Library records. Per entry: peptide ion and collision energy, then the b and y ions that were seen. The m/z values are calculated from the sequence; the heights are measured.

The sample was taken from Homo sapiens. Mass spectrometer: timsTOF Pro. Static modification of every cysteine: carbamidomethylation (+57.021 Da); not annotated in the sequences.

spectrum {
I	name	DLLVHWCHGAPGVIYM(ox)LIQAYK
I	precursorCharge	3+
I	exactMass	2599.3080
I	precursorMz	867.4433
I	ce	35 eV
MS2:
pico m/z 310.176, int. 0.33 y2
pico m/z 342.202, int. 0.58 b3
pico m/z 381.213, int. 0.61 y3
pico m/z 441.271, int. 0.50 b4
pico m/z 509.272, int. 0.37 y4
pico m/z 523.273, int. 0.66 y8++
pico m/z 531.253, int. 0.20 b8++
pico m/z 559.764, int. 0.50 b9++
pico m/z 578.330, int. 0.37 b5
pico m/z 579.815, int. 0.53 y9++
pico m/z 595.282, int. 0.85 b10++
pico m/z 622.356, int. 0.18 y5
pico m/z 643.809, int. 0.49 b11++
pico m/z 672.319, int. 1.00 b12++
pico m/z 706.386, int. 0.60 y12++
pico m/z 721.854, int. 0.83 b13++
pico m/z 735.440, int. 0.18 y6
pico m/z 741.905, int. 0.36 y13++
pico m/z 764.409, int. 0.34 b6
pico m/z 778.396, int. 0.45 b14++
pico m/z 859.927, int. 0.33 b15++
pico m/z 882.475, int. 0.12 y7
pico m/z 918.960, int. 0.50 y16++
pico m/z 924.440, int. 0.19 b7
pico m/z 933.445, int. 0.42 b16++
pico m/z 1012.000, int. 0.20 y17++
pico m/z 1045.539, int. 0.09 y8
pico m/z 1046.529, int. 0.52 b18++
pico m/z 1080.530, int. 0.42 y18++
pico m/z 1110.558, int. 0.57 b19++
pico m/z 1118.520, int. 0.36 b9
pico m/z 1130.064, int. 0.43 y19++
pico m/z 1146.077, int. 0.84 b20++
pico m/z 1158.623, int. 0.41 y9
pico m/z 1186.606, int. 0.57 y20++
pico m/z 1189.557, int. 0.36 b10
pico m/z 1227.609, int. 0.45 b21++
pico m/z 1314.713, int. 0.09 y11
pico m/z 1411.765, int. 0.32 y12
pico m/z 1482.802, int. 0.09 y13
}

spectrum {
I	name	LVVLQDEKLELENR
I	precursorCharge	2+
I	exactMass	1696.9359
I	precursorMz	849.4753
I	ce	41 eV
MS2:
pico m/z 289.162, int. 1.00 y2
pico m/z 312.228, int. 0.97 b3
pico m/z 553.371, int. 0.38 b5
pico m/z 660.331, int. 0.69 y5
pico m/z 773.415, int. 0.75 y6
pico m/z 901.510, int. 0.16 y7
pico m/z 1030.553, int. 0.34 y8
pico m/z 1273.638, int. 0.41 y10
pico m/z 1409.789, int. 0.36 b12
}

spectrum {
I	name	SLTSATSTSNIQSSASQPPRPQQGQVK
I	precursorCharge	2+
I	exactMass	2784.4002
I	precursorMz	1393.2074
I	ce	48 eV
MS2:
pico m/z 302.171, int. 0.66 b3
pico m/z 389.203, int. 1.00 b4
pico m/z 559.320, int. 0.66 y5
pico m/z 950.443, int. 0.68 b10
pico m/z 1134.638, int. 0.33 y10
pico m/z 1365.649, int. 0.84 b14
}

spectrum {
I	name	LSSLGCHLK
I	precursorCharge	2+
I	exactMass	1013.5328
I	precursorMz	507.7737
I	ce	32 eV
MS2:
pico m/z 260.197, int. 0.34 y2
pico m/z 397.256, int. 0.24 y3
pico m/z 557.286, int. 0.33 y4
pico m/z 614.308, int. 1.00 y5
pico m/z 727.392, int. 0.48 y6
pico m/z 755.350, int. 0.60 b7
pico m/z 814.424, int. 0.30 y7
pico m/z 901.456, int. 0.30 y8
}

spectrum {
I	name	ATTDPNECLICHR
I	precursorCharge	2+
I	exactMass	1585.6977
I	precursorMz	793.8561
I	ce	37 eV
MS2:
pico m/z 312.178, int. 0.27 y2
pico m/z 389.167, int. 0.59 b4
pico m/z 472.209, int. 1.00 y3
pico m/z 486.219, int. 0.08 b5
pico m/z 585.293, int. 0.76 y4
pico m/z 600.262, int. 0.07 b6
pico m/z 698.377, int. 0.54 y5
pico m/z 729.305, int. 0.07 b7
pico m/z 858.407, int. 0.16 y6
pico m/z 889.336, int. 0.17 b8
pico m/z 987.450, int. 0.23 y7
pico m/z 1002.420, int. 0.15 b9
pico m/z 1101.493, int. 0.10 y8
pico m/z 1115.504, int. 0.09 b10
pico m/z 1198.546, int. 0.50 y9
pico m/z 1313.573, int. 0.07 y10
pico m/z 1412.593, int. 0.03 b12
pico m/z 1414.620, int. 0.03 y11
}

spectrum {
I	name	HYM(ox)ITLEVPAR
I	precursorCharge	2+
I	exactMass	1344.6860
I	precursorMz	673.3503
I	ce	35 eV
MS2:
pico m/z 301.130, int. 1.00 b2
pico m/z 343.209, int. 0.26 y3
pico m/z 442.277, int. 0.13 y4
pico m/z 448.165, int. 0.35 b3
pico m/z 561.249, int. 0.13 b4
pico m/z 571.320, int. 0.64 y5
pico m/z 662.297, int. 0.28 b5
pico m/z 684.404, int. 0.26 y6
pico m/z 785.452, int. 0.16 y7
pico m/z 898.536, int. 0.13 y8
pico m/z 1003.492, int. 0.35 b8
pico m/z 1045.571, int. 0.24 y9
pico m/z 1208.634, int. 0.17 y10
}

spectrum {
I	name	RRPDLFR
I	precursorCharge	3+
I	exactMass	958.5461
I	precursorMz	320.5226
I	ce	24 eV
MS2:
pico m/z 263.148, int. 1.00 b4++
pico m/z 313.210, int. 0.42 b2
pico m/z 319.690, int. 0.28 b5++
pico m/z 322.187, int. 0.46 y2
pico m/z 324.179, int. 0.53 y5++
pico m/z 402.230, int. 0.39 y6++
pico m/z 410.262, int. 0.40 b3
pico m/z 435.271, int. 0.39 y3
pico m/z 525.289, int. 0.32 b4
pico m/z 550.298, int. 0.46 y4
pico m/z 647.351, int. 0.21 y5
}

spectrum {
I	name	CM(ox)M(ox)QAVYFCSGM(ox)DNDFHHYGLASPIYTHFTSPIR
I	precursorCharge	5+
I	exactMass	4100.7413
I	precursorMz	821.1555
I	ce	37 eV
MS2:
pico m/z 288.203, int. 0.68 y2
pico m/z 308.073, int. 0.54 b2
pico m/z 429.235, int. 0.83 y7++
pico m/z 455.109, int. 0.58 b3
pico m/z 472.288, int. 0.61 y4
pico m/z 479.759, int. 0.53 y8++
pico m/z 573.336, int. 0.41 y5
pico m/z 583.167, int. 0.53 b4
pico m/z 654.204, int. 0.38 b5
pico m/z 666.359, int. 0.59 y11++
pico m/z 720.404, int. 0.43 y6
pico m/z 745.394, int. 0.43 y13++
pico m/z 753.273, int. 1.00 b6
pico m/z 830.446, int. 0.52 y15++
pico m/z 857.463, int. 0.44 y7
pico m/z 916.336, int. 0.32 b7
pico m/z 958.510, int. 0.54 y8
pico m/z 980.507, int. 0.43 y17++
pico m/z 1063.405, int. 0.10 b8
pico m/z 1121.574, int. 0.09 y9
pico m/z 1122.571, int. 0.10 y19++
pico m/z 1489.780, int. 0.12 y13
pico m/z 1659.885, int. 0.20 y15
}

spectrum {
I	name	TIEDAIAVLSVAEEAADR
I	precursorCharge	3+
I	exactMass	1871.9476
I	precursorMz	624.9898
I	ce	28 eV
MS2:
pico m/z 290.146, int. 0.56 y2
pico m/z 345.656, int. 0.67 y6++
pico m/z 432.220, int. 0.72 y4
pico m/z 459.209, int. 0.54 b4
pico m/z 530.246, int. 0.48 b5
pico m/z 561.263, int. 0.75 y5
pico m/z 643.330, int. 0.67 b6
pico m/z 690.305, int. 1.00 y6
pico m/z 714.367, int. 0.57 b7
pico m/z 761.342, int. 0.70 y7
pico m/z 813.435, int. 0.46 b8
pico m/z 860.411, int. 0.41 y8
pico m/z 926.519, int. 0.68 b9
pico m/z 947.443, int. 0.42 y9
pico m/z 1013.551, int. 0.65 b10
pico m/z 1060.527, int. 0.73 y10
pico m/z 1230.632, int. 0.32 y12
}

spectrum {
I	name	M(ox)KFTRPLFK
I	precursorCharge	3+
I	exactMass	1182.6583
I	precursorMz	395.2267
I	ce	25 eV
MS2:
pico m/z 252.663, int. 1.00 y4++
pico m/z 276.138, int. 0.35 b2
pico m/z 294.181, int. 0.63 y2
pico m/z 330.713, int. 0.39 y5++
pico m/z 381.237, int. 0.34 y6++
pico m/z 389.207, int. 0.76 b6++
pico m/z 423.206, int. 0.38 b3
pico m/z 445.749, int. 0.71 b7++
pico m/z 454.771, int. 0.82 y7++
pico m/z 504.318, int. 0.52 y4
pico m/z 519.284, int. 0.18 b8++
pico m/z 660.419, int. 0.78 y5
pico m/z 680.355, int. 0.37 b5
pico m/z 761.467, int. 0.46 y6
pico m/z 908.535, int. 0.70 y7
pico m/z 1036.630, int. 0.21 y8
}

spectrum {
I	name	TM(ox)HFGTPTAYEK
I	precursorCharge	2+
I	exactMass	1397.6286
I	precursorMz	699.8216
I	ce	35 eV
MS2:
pico m/z 276.155, int. 0.70 y2
pico m/z 439.219, int. 0.72 y3
pico m/z 533.218, int. 1.00 b4
pico m/z 691.287, int. 0.75 b6
pico m/z 708.356, int. 0.36 y6
pico m/z 866.425, int. 0.66 y8
pico m/z 1013.494, int. 0.33 y9
pico m/z 1150.553, int. 0.49 y10
}